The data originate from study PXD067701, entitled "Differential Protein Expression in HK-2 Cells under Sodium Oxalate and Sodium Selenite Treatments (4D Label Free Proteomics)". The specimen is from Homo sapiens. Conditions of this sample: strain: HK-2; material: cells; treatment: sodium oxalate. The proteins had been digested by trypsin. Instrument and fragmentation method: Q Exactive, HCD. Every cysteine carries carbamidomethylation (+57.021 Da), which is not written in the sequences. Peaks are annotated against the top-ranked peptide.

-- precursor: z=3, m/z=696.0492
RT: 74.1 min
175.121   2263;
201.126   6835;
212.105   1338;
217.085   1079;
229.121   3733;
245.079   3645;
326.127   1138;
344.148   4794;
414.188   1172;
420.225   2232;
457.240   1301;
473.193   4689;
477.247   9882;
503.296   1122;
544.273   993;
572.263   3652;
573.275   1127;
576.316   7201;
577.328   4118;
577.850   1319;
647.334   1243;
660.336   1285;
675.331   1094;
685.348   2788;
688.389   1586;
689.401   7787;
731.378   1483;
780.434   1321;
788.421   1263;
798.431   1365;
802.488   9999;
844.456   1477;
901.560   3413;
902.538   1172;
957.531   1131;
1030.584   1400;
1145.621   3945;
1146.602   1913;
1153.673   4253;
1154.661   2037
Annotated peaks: y(1)+ at 175.12 | b(2)+ at 212.11 | b(4)+ at 414.19 | y(10)++ at 577.33 | y(5)+ at 660.34 | y(6)+ at 731.38 | y(14)++ at 780.43 | y(7)+ at 844.46 | y(8)+ at 957.53 | y(10)+ at 1153.67
Proposed sequence: NPMALYGSVPVLLAHNPHR - almost certain
PTMs: none; Monoisotopic mass: 2085.0942 Da; Error: +15.1 ppm; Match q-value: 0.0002; Protein match: Neutral alpha-glucosidase AB (GANAB, Q14697); Neutral mass: 2085.126 Da; Peptide ends: one end was not made by the enzyme